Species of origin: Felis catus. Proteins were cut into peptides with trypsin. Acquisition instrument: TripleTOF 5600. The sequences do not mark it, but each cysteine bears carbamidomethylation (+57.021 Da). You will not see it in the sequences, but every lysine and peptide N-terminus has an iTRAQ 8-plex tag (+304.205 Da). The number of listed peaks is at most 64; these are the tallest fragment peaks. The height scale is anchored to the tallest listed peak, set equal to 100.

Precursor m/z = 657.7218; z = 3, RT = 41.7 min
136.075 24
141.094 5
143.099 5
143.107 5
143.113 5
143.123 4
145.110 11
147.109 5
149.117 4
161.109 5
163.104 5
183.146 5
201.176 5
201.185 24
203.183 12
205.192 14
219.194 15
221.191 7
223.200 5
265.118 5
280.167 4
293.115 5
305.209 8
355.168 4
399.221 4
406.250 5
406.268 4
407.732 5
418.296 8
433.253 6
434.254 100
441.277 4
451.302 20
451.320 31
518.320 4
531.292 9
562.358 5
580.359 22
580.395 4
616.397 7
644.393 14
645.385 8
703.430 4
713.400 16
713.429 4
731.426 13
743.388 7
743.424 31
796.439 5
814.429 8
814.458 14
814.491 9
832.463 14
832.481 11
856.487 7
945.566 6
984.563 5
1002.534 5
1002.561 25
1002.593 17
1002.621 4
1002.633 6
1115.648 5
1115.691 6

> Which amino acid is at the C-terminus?
Lysine, written K.

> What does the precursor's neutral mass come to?
1970.144 Da, calculated as (m/z − 1.00728) × 3.

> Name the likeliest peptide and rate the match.
EPLSTIGLIYEK (99%)

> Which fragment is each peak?
b1 = 434.254; y1 = 451.320; y3 = 743.424; imm Y = 136.075; y2 = 580.359; b7 = 1002.593; b4-H2O = 713.400; b3 = 644.393; b5-H2O = 814.458; b5 = 832.463; b4 = 731.426; a3 = 616.397; b6 = 945.566; y2-H2O = 562.358; b8 = 1115.648; b7-H2O = 984.563; int YE = 293.115; int YE-CO = 265.118; a1 = 406.268; a4 = 703.430; int PLST = 399.221

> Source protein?
Protein kinase domain-containing protein (TBK1, A0ABI7XTK8), residues 385 to 396.

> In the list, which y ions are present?
y1, y2 and y3.

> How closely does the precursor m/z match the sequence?
theoretical_mz=657.7256; error=-5.8 ppm.